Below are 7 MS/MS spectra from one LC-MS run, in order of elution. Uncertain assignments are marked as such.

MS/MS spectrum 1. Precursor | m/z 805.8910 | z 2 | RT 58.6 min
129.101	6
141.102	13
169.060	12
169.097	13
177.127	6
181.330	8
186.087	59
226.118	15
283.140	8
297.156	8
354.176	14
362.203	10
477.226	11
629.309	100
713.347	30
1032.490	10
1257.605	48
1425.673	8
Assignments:
362.203  y3 +TNK
477.226  y4 +N(+0.98)
1032.490  y10
1257.605  y12 +PQ
629.309  y12(2+)
1425.673  y14 +PA
713.347  y14(2+)
186.087  b2 +GQ
283.140  b3 +P
354.176  b4 +A
129.101  y1-H2O
169.060  b2-NH3
141.102  internal-PA-CO
169.097  internal-PA
226.118  internal-QP
297.156  internal-QPA
Shortlist:
1. GQPAPQASPSNVN(+0.98)TNK (confidence 75%)
2. GQPAPQASPSNVNTN(+0.98)K (confidence 5%)
3. GQPAPQASPSN(+0.98)VNTNK (confidence 5%)
Same sequence; the site is what is uncertain.
Observed mass: 1609.767 Da

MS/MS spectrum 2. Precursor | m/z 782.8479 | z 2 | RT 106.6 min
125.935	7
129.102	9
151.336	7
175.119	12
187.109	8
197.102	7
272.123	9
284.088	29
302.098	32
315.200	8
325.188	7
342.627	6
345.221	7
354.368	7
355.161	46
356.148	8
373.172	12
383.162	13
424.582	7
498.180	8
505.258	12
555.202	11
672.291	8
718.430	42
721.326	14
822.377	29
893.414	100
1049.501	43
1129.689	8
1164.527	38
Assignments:
175.119  y1 +R
345.221  y3 +AV
505.258  y4 +C(+57.02)
721.326  y6 +SE
822.377  y7 +T
893.414  y8 +A
1049.501  y10 +GV
1164.527  y11 +D
302.098  b3 +EGD
672.291  b7
284.088  b3-H2O
498.180  b5-H2O
555.202  b6-H2O
272.123  internal-GDV
Shortlist:
1. EGDVDGVATSEC(+57.02)AVR (confidence 75%)
Observed mass: 1563.681 Da

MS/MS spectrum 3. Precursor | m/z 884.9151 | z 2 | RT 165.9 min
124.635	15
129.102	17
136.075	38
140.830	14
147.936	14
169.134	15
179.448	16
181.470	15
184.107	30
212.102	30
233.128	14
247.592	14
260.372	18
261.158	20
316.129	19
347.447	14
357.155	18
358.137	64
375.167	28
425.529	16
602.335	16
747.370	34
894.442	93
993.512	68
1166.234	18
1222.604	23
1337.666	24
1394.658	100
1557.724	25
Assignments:
747.370  y8
894.442  y9 +F
993.512  y10 +V
1222.604  y13 +GTA
1337.666  y14 +N(+0.98)
1394.658  y15 +G
1557.724  y16 +Y
212.102  b2 +NP
375.167  b3 +Y
357.155  b3-H2O
358.137  b3-NH3
184.107  a2
136.075  immonium Y
Shortlist:
1. NPYGN(+0.98)GTAVFTNSGAAAR (confidence 85%)
Calculated monoisotopic mass: 1767.8176 Da | Observed mass: 1767.816 Da

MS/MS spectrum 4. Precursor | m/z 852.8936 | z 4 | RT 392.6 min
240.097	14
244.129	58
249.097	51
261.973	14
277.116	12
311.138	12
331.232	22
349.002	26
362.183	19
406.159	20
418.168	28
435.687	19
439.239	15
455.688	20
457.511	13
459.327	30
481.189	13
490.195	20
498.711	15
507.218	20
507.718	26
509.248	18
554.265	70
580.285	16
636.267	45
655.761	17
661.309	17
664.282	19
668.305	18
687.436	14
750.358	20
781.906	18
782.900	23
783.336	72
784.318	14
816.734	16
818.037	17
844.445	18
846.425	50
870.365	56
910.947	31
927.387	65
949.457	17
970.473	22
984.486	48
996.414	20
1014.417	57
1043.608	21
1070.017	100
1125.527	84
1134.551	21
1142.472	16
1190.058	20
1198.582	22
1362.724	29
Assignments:
331.232  y3 +LAK
459.327  y4 +K
687.436  y6 +ID
1043.608  y9 +NEL
1362.724  y12 +TSM
781.906  y14(2+) +AE
846.425  y15(2+) +E
910.947  y16(2+) +E
984.486  y17(2+) +F
1070.017  y19(2+) +GN
439.239  b4
554.265  b5 +D
668.305  b6 +N
783.336  b7 +D
870.365  b8 +S
435.687  b8(2+)
927.387  b9 +G
1014.417  b10 +S
507.718  b10(2+)
1142.472  b11 +Q
664.282  b13(2+) +QG
1125.527  y20-NH3(2+)
455.688  b9-NH3(2+)
996.414  b10-H2O
498.711  b10-H2O(2+)
244.129  internal-DK
277.116  internal-FE
406.159  internal-FEE
Shortlist:
1. RAPNDNDSGSQQGNFEEAETSMNELIDKLAK (confidence 75%)
Observed mass: 3407.545 Da

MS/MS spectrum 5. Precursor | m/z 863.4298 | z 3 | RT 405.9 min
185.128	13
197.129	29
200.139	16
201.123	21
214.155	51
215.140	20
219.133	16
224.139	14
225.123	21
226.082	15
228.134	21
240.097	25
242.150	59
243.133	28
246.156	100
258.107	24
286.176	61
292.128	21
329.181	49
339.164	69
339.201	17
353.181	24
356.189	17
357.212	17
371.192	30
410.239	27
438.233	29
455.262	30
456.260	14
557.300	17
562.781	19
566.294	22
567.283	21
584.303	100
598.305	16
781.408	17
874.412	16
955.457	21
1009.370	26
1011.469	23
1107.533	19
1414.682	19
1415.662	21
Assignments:
219.133  y2 +LS
242.150  b2 +QI
356.189  b3 +N
455.262  b4 +V
584.303  b5 +E
1011.469  b10
201.123  y2-H2O
329.181  y3-H2O
224.139  b2-H2O
225.123  b2-NH3
339.164  b3-NH3
438.233  b4-NH3
566.294  b5-H2O
567.283  b5-NH3
1107.533  b11-NH3
214.155  a2
185.128  internal-LA
200.139  internal-IN-CO
215.140  internal-LE-CO
228.134  internal-IN
240.097  internal-EQ-H2O
243.133  internal-LE
258.107  internal-EQ
353.181  internal-LEQ-H2O
371.192  internal-LEQ
Shortlist:
1. QINVEPDGTGLSC(+57.02)SLAQNILEQLS picked at isotope +2 (confidence 85%)
Calculated monoisotopic mass: 2585.2643 Da | Observed mass: 2587.268 Da (M+2 peak)

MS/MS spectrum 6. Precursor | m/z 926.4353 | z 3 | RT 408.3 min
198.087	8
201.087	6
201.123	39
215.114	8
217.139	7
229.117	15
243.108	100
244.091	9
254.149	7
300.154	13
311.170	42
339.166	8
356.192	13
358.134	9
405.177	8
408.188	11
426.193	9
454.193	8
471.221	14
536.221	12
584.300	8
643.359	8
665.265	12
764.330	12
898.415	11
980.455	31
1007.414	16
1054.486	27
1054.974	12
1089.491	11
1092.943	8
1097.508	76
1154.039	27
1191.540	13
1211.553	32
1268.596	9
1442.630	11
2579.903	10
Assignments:
536.221  y4
665.265  y5 +E
764.330  y6 +V
1007.414  y8 +NE
1191.540  y10 +AL
1442.630  y12 +HN
980.455  y16(2+)
1097.508  y18(2+) +SF
1154.039  y19(2+) +I
1211.553  y20(2+) +D
243.108  b3 +GNA
356.192  b4 +L
471.221  b5 +D
584.300  b6 +I
898.415  y15-NH3(2+)
339.166  b4-NH3
454.193  b5-NH3
215.114  a3
201.123  internal-IS
229.117  internal-LD
244.091  internal-NE
300.154  internal-ALD
405.177  internal-FQE
Shortlist:
1. GNALDISFFQEIHNALNEVENSC(+57.02)R (confidence 90%)
Calculated monoisotopic mass: 2776.2875 Da | Observed mass: 2776.284 Da

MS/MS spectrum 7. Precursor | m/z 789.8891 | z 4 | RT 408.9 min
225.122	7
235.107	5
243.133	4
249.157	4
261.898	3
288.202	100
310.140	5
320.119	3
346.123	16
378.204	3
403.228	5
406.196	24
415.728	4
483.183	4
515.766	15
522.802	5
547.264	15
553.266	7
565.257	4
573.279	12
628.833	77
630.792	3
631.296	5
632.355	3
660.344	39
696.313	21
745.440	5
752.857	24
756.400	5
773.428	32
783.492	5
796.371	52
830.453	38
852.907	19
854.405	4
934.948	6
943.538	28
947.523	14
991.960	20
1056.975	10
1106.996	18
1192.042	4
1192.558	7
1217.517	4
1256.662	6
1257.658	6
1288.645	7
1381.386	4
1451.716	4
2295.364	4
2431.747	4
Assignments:
288.202  y2 +LR
403.228  y3 +D
515.766  y9(2+)
573.279  y10(2+) +D
630.792  y11(2+) +D
696.313  y12(2+) +M
752.857  y13(2+) +L
796.371  y14(2+) +S
852.907  y15(2+) +L
991.960  y17(2+) +DY
1106.996  y19(2+) +TE
1192.042  y21(2+) +GI
547.264  b4
660.344  b5 +L
773.428  b6 +I
830.453  b7 +G
415.728  b7(2+)
943.538  b8 +I
522.802  b9(2+) +T
1288.645  b11 +ED
1451.716  b12 +Y
756.400  b6-NH3
225.122  internal-EI-H2O
243.133  internal-EI
346.123  internal-TED
631.296  y11(2+) iso1
Shortlist:
1. RDFQLIGITEDYLSLMDDGGEIRDDLR picked at isotope +1 (confidence 99%)
Calculated monoisotopic mass: 3154.5241 Da | Observed mass: 3155.527 Da (M+1 peak)

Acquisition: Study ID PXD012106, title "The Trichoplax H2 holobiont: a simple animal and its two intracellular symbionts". Material from Trichoplax sp. H2 was analysed. Recorded for this sample: material: whole animals. Digestion protease: trypsin. Instrument: Q Exactive; fragmentation: HCD.